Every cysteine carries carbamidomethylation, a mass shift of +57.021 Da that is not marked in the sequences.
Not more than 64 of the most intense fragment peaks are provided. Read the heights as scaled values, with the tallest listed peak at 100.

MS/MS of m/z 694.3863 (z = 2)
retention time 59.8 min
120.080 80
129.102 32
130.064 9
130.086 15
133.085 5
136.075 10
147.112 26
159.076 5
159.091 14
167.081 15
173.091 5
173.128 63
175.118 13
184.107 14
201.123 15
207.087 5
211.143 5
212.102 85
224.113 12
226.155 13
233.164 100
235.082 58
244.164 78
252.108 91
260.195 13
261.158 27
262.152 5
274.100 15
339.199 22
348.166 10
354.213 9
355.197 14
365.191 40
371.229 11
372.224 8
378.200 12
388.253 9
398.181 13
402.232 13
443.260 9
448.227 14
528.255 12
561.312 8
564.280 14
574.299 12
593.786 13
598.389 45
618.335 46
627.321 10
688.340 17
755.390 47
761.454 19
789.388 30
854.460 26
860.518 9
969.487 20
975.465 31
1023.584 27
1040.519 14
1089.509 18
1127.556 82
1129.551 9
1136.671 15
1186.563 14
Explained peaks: 147.112 y1; 260.195 y2; 388.253 y3; 598.389 y5; 761.454 y6; 860.518 y7; 1023.584 y8; 1136.671 y9; 252.108 b2; 365.191 b3; 528.255 b4; 627.321 b5; 129.102 y1-H2O; 130.086 y1-NH3; 371.229 y3-NH3; 235.082 b2-NH3; 348.166 b3-NH3; 224.113 a2; 339.199 PLQ internal; 136.075 imm. Y
Matches: {"NHLYVYPLQLK": 0.99}
Modifications: none
Theoretical neutral mass: 1386.7660 Da
Bond coverage: 8 of 10
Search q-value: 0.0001
Order not shown by the fragments: N1-H2, P7-L8
Probable co-eluting peptide: FISADVHGIWSR (2+, m/z 694.36): 175.118 y1; 261.158 b2; 262.152 y2; 448.227 y3; 561.312 y4; 618.335 y5; 755.390 y6; 854.460 y7; 969.487 y8; 1040.519 y9; 1127.556 y10

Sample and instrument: The sample was sourced from Mus musculus. Experimental condition: material: male germ cells; fraction: fraction 5. The protease used was trypsin. Mass spectrometer Q Exactive HF, fragmentation HCD.